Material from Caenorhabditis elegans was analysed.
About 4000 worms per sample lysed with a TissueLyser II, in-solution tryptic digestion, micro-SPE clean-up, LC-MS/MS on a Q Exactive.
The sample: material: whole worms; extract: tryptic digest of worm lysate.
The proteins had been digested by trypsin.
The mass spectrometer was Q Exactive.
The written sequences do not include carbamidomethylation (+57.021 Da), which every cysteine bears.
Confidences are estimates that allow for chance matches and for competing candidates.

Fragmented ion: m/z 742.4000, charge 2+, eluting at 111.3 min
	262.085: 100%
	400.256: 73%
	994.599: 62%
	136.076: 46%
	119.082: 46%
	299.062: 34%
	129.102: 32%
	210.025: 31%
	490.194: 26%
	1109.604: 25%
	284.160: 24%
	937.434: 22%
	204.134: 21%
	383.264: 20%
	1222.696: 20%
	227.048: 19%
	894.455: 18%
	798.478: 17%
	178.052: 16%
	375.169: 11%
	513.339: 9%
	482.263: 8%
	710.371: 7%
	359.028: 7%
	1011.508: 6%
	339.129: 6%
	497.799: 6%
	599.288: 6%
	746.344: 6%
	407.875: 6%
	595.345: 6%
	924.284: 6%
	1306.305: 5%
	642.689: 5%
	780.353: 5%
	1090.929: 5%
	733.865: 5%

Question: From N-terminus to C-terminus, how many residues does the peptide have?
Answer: Length: 14 residues.

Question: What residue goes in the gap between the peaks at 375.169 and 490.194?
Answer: gap=115.025; residue=aspartate (D); residue mass=115.027

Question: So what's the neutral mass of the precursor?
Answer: Computed: 1482.785 Da. Method: (m/z − 1.00728) × 2.

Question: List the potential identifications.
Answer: TCLDPVGEVLPVGK (prob. 90%)

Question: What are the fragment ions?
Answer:
y1-H2O 129.102
y2 204.134
b2 262.085
b3 375.169
y4 400.256
int(PVGEV) 482.263
b4 490.194
y10(2+) 497.799
y5 513.339
int(PVGEVL) 595.345
y8 798.478
y10 994.599
y11 1109.604
y12 1222.696

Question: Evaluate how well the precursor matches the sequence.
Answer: The computed m/z is 742.3949; the error is therefore +6.9 ppm.

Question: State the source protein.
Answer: Abnormal cell migration protein 18-like fibronectin type I domain-containing protein (CELE_F25E2.2, G4SF79), residues 94 to 107.

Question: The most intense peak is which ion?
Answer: At m/z 262.085 the ion is b2, which denotes the first 2 residues (TC), charge 1+.

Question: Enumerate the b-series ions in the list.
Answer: b2, b3 and b4.